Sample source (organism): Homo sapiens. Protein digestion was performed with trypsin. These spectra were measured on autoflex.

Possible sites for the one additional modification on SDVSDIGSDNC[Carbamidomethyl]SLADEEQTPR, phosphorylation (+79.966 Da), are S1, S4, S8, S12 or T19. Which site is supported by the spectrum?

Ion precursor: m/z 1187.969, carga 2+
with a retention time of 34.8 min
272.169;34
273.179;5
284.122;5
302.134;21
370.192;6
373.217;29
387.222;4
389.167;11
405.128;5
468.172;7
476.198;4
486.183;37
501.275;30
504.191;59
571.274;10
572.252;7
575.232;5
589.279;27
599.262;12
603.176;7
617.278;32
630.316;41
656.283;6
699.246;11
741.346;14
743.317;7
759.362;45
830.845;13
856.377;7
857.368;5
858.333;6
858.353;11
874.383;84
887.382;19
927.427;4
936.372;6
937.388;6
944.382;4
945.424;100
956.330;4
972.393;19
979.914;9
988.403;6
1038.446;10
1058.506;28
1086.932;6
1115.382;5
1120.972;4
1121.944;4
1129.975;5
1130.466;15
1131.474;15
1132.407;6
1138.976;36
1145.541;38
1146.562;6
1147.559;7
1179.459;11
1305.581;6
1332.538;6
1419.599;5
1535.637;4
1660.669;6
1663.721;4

The evidence from b4+ at 389.167, b5+ at 504.191 and b6+ at 617.278 fits S8 and not S4. What is seen for y10+ at 1145.541, y11+ at 1305.581 and y12+ at 1419.599 fits S8 and does not fit S12. Supporting ion data: b3+ at 302.134, b5+ at 504.191 and b6+ at 617.278. Fit: S8, not S1. Position of the modification: S8. Written out: SDVSDIGS[Phospho]DNC[Carbamidomethyl]SLADEEQTPR.

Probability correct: 99%
Peak annotations: 945.424 y8+; 874.383 y7+; 504.191 b5+; 759.362 y6+; 630.316 y5+; 1145.541 y10+; 486.183 b5-H2O+; 1138.976 precursor-H3PO4++; 272.169 y2+; 617.278 b6+; 501.275 y4+; 373.217 y3+; 1058.506 y9+; 589.279 a6+; 302.134 b3+; 972.393 b10-H3PO4+; 887.382 y16-H3PO4++; 741.346 y6-H2O+; 830.845 y15-H3PO4++; 599.262 b6-H2O+; 1179.459 precursor-NH3++; 858.353 b9-H3PO4+; 389.167 b4+; 856.377 y7-H2O+; 743.317 b8-H3PO4+; 1332.538 b13-H3PO4+; 1132.407 b11-H3PO4+; 1086.932 y19++; 656.283 b7-H2O+; 1660.669 y15-H3PO4+; 1305.581 y11+; 988.403 y18-H3PO4++; 936.372 y16++; 1419.599 y12+; 857.368 y7-NH3+; 284.122 b3-H2O+; 927.427 y8-H2O+; 956.330 b9+; 476.198 a5+